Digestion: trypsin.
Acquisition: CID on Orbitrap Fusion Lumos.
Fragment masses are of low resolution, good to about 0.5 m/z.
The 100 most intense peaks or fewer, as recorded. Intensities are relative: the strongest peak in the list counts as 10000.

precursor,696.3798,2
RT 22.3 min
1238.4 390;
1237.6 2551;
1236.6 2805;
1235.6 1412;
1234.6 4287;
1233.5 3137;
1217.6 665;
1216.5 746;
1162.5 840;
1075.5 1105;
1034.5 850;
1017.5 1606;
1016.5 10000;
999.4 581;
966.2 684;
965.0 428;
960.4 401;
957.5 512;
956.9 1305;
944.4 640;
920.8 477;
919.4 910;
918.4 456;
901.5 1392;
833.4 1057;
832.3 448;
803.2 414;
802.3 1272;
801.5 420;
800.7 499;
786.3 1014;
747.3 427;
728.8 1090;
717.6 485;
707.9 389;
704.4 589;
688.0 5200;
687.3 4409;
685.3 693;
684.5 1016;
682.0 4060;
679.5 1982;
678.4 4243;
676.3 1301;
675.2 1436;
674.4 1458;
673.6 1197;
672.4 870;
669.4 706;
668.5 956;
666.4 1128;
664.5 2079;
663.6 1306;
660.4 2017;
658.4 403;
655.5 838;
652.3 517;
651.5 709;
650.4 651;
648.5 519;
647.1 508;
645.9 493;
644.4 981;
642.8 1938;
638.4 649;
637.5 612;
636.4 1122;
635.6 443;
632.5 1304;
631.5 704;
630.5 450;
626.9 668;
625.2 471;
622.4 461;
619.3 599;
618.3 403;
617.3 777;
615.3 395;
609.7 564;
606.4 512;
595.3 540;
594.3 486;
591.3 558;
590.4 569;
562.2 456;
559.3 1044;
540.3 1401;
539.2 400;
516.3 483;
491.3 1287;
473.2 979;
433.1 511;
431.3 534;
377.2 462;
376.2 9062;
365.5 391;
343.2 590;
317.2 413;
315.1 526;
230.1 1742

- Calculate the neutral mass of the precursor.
  Computed: 1390.745 Da. Method: (m/z − 1.00728) × 2.

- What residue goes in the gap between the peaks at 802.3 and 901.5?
  Observed 99.2, residue mass 99.1, matched to valine (V).

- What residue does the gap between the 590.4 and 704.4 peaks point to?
  For a gap of 114.0, the match is asparagine (N), with residue mass 114.0.

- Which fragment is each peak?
  376.2: y(1) +K(tmt), 491.3: y(2) +D, 590.4: y(3) +V, 704.4: y(4) +N, 833.4: y(5) +E, 1075.5: y(7) +NQ, 317.2: b(1) +(tmt)-S, 431.3: b(2) +N, 559.3: b(3) +Q, 802.3: b(5) +EN, 901.5: b(6) +V, 1016.5: b(7) +D, 473.2: y(2)-18, 944.4: y(6)-17, 999.4: b(7)-17, 660.4: a(4), 687.3: parent-18^2+, 377.2: y(1) M+1, 803.2: b(5) M+1, 1017.5: b(7) M+1

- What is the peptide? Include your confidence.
  (tmt)-SNQENVDK(tmt) (prob. 99%)

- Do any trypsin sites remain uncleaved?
  No missed cleavages.

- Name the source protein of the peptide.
  Microtubule-associated tumor suppressor 1 homolog (Mtus1, Q5HZI1), residues 602 to 609.

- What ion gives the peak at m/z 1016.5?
  For m/z 1016.5, the assignment is b(7): the first 7 residues (SNQENVD), charge 1+.

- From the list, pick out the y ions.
  y1, y2, y3, y4, y5 and y7.